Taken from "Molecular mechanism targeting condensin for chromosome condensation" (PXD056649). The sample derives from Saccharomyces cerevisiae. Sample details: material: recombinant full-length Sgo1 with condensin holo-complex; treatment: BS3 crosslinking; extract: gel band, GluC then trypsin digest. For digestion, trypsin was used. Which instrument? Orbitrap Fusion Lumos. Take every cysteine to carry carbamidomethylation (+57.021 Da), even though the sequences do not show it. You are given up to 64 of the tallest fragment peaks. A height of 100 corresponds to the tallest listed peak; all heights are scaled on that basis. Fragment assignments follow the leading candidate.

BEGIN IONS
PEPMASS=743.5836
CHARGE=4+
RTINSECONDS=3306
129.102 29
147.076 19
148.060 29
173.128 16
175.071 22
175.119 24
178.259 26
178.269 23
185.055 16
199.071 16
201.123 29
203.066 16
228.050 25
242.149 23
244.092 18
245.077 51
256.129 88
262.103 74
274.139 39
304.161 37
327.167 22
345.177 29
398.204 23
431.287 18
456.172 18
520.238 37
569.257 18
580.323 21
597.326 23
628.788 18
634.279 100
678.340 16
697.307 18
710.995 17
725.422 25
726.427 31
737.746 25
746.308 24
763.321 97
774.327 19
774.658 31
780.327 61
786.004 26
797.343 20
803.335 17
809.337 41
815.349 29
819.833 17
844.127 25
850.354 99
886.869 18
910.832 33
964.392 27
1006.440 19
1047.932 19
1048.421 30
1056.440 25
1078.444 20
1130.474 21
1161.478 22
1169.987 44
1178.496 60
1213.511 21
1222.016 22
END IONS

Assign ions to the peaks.
175.119 y1 +R, 304.161 y2 +E, 520.238 y4 +SE, 634.279 y5 +N, 763.321 y6 +E, 850.354 y7 +S, 964.392 y8 +N, 1078.444 y9 +N, 1056.440 y19 2+, 1178.496 y21 2+ +PF, 786.004 y21 3+, 1222.016 y22 2+ +S, 175.071 b2 +SS, 274.139 b3 +V, 345.177 b4 +A, 1047.932 y19-NH3 2+, 1169.987 y21-NH3 2+, 1213.511 y22-NH3 2+, 256.129 b3-H2O, 327.167 b4-H2O, 398.204 b5-H2O, 147.076 a2, 173.128 int. LS-CO, 201.123 int. LS, 242.149 int. VAA, 244.092 int. EN

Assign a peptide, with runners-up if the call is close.
* SSVAALSPFTNNHHASSGQNNSENSEER	almost certain

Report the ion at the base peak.
The signal at m/z 634.279 is annotated y5: the last 5 residues (NSEER), charge 1+.

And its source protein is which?
Retrograde regulation protein 3 (RTG3, P38165), residues 370 to 397.

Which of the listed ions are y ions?
y1, y2, y4, y5, y6, y7, y8, y9, y19, y21 and y22.